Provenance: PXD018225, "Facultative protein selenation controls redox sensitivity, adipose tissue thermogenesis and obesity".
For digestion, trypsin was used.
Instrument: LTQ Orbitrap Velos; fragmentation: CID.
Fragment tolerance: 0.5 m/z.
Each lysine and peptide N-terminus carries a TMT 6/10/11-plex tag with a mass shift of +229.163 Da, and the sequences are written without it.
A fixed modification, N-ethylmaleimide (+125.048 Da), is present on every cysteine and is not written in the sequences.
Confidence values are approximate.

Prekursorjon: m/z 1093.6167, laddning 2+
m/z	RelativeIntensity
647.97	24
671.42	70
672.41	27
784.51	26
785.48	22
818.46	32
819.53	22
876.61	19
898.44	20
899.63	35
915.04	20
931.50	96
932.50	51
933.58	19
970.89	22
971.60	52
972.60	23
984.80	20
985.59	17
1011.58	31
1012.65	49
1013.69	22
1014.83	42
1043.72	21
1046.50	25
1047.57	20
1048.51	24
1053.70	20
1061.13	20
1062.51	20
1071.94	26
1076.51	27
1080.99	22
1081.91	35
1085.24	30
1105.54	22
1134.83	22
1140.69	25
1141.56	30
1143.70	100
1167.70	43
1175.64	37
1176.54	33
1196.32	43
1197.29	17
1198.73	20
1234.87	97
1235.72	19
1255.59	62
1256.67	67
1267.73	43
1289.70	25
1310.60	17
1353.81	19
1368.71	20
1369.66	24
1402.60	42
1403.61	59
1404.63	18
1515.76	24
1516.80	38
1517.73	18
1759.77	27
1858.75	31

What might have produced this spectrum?
VVNEINIEDLCLTK
Confidence: very strong

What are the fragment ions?
ion	m/z
y5	931.50
b4	671.42
b9	1255.59
y5+i	932.50
y9	1402.60
y7	1175.64
y7+i	1176.54
y4	818.46
b7	1011.58
b4+i	672.41
b5	784.51
b8	1140.69
y6	1046.50
y10	1515.76
b10	1368.71
y6+i	1047.57
b6	898.44

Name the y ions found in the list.
y4, y5, y6, y7, y9 and y10.